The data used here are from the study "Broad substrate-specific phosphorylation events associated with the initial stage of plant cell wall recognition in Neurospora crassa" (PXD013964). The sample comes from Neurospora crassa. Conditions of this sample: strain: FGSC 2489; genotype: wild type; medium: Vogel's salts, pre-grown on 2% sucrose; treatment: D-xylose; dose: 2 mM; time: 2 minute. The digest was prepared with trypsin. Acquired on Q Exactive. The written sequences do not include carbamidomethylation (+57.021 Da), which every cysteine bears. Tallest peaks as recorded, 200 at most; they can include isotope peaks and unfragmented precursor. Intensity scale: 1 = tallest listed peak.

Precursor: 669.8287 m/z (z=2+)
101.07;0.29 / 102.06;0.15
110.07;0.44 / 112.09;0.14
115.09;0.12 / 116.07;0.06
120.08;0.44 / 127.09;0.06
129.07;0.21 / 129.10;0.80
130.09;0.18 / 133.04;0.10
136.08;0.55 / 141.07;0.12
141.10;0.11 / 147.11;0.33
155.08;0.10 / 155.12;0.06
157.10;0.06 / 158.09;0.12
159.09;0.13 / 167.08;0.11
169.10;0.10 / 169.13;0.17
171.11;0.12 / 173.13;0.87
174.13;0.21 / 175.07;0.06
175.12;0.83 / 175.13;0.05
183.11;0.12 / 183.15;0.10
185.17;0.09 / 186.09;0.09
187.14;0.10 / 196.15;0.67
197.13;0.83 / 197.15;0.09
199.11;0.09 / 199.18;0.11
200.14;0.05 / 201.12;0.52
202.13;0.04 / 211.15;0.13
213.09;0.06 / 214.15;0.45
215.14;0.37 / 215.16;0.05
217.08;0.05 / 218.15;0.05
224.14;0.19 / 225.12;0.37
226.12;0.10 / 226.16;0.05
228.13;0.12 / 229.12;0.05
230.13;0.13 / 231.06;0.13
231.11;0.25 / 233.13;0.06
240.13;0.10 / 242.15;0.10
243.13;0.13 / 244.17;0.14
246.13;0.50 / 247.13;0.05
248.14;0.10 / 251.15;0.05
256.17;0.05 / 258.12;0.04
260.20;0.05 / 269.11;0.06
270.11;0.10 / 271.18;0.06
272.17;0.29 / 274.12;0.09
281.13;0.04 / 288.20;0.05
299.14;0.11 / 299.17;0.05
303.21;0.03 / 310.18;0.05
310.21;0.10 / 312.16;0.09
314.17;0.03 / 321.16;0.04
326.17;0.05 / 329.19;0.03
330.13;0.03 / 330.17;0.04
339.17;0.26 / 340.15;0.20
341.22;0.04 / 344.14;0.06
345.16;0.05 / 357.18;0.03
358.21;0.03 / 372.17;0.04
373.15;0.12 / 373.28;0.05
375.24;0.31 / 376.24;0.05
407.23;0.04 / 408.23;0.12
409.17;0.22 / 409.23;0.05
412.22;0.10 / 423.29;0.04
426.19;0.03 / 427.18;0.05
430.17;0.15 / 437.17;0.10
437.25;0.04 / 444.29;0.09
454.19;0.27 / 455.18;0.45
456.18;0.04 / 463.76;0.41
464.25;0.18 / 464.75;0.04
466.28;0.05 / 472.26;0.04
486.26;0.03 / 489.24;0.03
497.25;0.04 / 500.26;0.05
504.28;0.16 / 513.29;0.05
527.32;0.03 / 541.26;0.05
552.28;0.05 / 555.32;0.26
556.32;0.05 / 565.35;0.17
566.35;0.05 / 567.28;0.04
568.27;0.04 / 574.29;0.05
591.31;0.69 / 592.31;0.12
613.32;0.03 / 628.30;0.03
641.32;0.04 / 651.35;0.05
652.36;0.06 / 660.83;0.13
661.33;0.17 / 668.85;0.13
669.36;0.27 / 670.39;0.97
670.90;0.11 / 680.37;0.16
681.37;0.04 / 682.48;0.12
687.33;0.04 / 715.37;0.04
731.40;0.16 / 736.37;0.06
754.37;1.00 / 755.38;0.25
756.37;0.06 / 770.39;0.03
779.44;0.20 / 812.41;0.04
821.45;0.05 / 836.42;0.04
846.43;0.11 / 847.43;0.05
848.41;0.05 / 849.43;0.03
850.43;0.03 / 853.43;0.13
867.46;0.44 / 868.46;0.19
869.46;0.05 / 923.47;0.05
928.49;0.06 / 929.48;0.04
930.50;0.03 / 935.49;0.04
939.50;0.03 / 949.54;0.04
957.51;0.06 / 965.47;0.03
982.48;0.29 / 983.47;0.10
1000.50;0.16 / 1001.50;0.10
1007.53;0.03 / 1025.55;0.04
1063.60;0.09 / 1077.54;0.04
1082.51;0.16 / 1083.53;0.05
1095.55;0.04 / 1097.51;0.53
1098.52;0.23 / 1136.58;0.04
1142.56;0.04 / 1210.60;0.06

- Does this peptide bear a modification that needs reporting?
  No, nothing to report.

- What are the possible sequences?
  QLDDLYSESIR (prob. 0.99)

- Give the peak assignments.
  175.12 -> y1, 288.20 -> y2, 375.24 -> y3, 504.28 -> y4, 591.31 -> y5, 754.37 -> y6, 867.46 -> y7, 982.48 -> y8, 1097.51 -> y9, 1210.60 -> y10, 242.15 -> b2, 357.18 -> b3, 158.09 -> y1-NH3, 271.18 -> y2-NH3, 358.21 -> y3-NH3, 486.26 -> y4-H2O, 736.37 -> y6-H2O, 224.14 -> b2-H2O, 225.12 -> b2-NH3, 339.17 -> b3-H2O, 340.15 -> b3-NH3, 454.19 -> b4-H2O, 455.18 -> b4-NH3, 567.28 -> b5-H2O, 568.27 -> b5-NH3, 101.07 -> a1, 214.15 -> a2, 660.83 -> parent-H2O++, 661.33 -> parent-NH3++, 312.16 -> ESI-H2O internal, 330.17 -> ESI internal, 344.14 -> LDD internal, 102.06 -> Imm-E, 112.09 -> Imm-R-NH3, 136.08 -> Imm-Y, 215.16 -> a2 13C, 376.24 -> y3 13C, 456.18 -> b4-NH3 13C, 592.31 -> y5 13C, 755.38 -> y6 13C, 756.37 -> y6 13C2, 868.46 -> y7 13C, 1098.52 -> y9 13C

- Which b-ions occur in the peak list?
  b2 and b3.

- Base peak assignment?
  The ion y6 accounts for m/z 754.37: the last 6 residues (YSESIR), charge 1+.

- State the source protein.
  alpha-1,3-glucan synthase (NCU08132, Q7S4J9), residues 1639 to 1649.

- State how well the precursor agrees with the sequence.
  The deviation from the calculated m/z of 669.8304 is -2.6 ppm.